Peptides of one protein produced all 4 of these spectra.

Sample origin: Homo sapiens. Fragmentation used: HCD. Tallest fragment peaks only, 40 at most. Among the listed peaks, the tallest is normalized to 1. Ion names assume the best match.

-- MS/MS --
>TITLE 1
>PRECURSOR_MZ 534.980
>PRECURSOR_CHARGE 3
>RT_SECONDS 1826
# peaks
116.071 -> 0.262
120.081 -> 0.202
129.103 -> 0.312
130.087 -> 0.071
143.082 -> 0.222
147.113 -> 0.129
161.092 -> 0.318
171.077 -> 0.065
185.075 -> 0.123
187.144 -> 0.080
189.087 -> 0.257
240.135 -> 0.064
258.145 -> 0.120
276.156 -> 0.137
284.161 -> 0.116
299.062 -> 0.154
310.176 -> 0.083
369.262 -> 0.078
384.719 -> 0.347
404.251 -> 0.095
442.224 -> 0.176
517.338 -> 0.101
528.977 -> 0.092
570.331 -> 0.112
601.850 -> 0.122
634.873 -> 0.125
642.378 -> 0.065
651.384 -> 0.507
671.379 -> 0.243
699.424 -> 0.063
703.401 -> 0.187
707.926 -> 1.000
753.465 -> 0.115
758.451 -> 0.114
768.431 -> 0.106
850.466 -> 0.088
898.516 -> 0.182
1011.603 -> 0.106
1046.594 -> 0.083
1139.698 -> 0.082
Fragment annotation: y1 +K (147.113), y2 +E (276.156), y3 +K (404.251), y4 +L (517.338), y6 +GE (703.401), y7 +F (850.466), y9 +PV (1046.594), y10^2+ +R (601.850), y11^2+ +V (651.384), y12^2+ +L (707.926), y13^2+ +T (758.451), b2 +ST (189.087), b7 (753.465), y1-H2O (129.103), y1-NH3 (130.087), y2-H2O (258.145), y11-H2O^2+ (642.378), b2-H2O (171.077), b3-H2O (284.161), a2 (161.092), prec-H2O^3+ (528.977), internal LVR (369.262), imm(F) (120.081)
Best candidate: STLVRPVFGELKEK
Probability correct: 99%
Could also be: -

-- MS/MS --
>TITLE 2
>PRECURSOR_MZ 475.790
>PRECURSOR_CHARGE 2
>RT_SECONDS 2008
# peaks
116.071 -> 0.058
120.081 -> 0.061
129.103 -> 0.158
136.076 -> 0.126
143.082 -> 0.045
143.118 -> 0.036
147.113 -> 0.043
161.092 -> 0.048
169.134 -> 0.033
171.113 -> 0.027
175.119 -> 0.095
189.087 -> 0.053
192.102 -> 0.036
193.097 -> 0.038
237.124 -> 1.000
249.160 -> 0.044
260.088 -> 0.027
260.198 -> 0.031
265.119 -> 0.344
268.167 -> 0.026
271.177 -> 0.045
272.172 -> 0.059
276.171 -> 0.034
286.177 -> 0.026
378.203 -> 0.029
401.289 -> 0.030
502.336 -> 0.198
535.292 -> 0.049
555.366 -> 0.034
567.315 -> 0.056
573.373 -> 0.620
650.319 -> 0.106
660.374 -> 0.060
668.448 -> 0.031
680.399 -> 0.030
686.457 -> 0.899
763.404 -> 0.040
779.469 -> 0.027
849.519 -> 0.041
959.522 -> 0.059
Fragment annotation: y1 +R (175.119), y3 +IL (401.289), y4 +T (502.336), y5 +A (573.373), y6 +I (686.457), y7 +Y (849.519), b2 +TY (265.119), b3 +I (378.203), y2-NH3 (271.177), y5-H2O (555.366), y6-H2O (668.448), a2 (237.124), internal IAT-H2O (268.167), internal IAT (286.177), imm(Y) (136.076)
Best candidate: TYIATILR
Probability correct: 99%
Could also be: -

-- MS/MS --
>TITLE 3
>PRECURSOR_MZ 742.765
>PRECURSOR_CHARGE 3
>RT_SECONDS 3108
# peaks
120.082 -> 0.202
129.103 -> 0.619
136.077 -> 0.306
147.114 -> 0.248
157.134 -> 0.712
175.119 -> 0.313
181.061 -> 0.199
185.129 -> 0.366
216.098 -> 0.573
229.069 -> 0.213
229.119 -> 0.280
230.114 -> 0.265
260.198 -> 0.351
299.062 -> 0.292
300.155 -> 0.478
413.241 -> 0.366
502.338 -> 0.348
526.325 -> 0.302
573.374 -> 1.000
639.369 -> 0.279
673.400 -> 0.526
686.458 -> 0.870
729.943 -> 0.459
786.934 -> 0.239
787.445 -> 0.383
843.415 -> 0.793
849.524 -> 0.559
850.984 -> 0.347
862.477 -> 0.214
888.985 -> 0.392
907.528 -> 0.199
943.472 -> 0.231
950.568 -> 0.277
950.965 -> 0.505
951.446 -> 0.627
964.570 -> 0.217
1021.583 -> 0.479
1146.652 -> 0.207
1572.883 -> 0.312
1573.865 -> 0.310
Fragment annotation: y1 +R (175.119), y4 +TIL (502.338), y5 +A (573.374), y6 +I (686.458), y7 +Y (849.524), y8 +T (950.568), y14 (1572.883), y14^2+ (786.934), y15^2+ +K (850.984), y16^2+ +L (907.528), y18^2+ +DL (1021.583), b2 +AL (185.129), b3 +D (300.155), b4 +L (413.241), b5 +L (526.325), a2 (157.134), internal LD (229.119), imm(Y) (136.077)
Best candidate: ALDLLKPGPLEETYIATILR
Probability correct: 99%
Could also be: -

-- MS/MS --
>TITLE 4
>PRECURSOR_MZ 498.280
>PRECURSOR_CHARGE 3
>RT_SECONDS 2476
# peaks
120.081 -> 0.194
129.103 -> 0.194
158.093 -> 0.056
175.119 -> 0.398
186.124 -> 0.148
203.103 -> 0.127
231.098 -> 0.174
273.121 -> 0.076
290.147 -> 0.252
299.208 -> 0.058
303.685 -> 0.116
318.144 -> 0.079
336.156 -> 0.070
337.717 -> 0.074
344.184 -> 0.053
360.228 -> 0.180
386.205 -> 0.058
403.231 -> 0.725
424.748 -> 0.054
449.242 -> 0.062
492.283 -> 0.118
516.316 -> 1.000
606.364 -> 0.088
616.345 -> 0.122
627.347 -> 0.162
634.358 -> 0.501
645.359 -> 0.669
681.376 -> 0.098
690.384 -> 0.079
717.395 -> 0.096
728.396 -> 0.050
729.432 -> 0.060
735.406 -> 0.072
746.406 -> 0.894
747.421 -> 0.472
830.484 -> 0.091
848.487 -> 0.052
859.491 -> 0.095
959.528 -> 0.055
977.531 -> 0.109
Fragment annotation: y1 +R (175.119), y2 +D (290.147), y3 +I (403.231), y4 +L (516.316), y5 +E (645.359), y6 +T (746.406), y7 +L (859.491), b2 +[Acetyl]-KK (299.208), b5 +TSF (634.358), b7 +LT (848.487), b7^2+ (424.748), b8 +E (977.531), y1-NH3 (158.093), y2-NH3 (273.121), y3-NH3 (386.205), y5-H2O (627.347), y6-H2O (728.396), b5-H2O (616.345), b6-H2O (729.432), b7-H2O (830.484), b8-H2O (959.528), a5 (606.364), prec-H2O^3+ (492.283), internal TE-CO (203.103), internal TE (231.098), internal TSF-H2O (318.144), internal TSF (336.156), internal LTE (344.184), internal TSFL (449.242), imm(F) (120.081)
Best candidate: [Acetyl]-KKTSFLTELIDR
Probability correct: 85%
Could also be: KK[Acetyl]TSFLTELIDR (5%)

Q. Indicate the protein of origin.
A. Serine/threonine-protein kinase 25 (STK25, O00506).

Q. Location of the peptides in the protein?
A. ALDLLKPGPLEETYIATILR (103-122), TYIATILR (115-122), KKTSFLTELIDR (275-286), STLVRPVFGELKEK (359-372).

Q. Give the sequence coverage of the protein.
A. Coverage 11% (46/426 residues).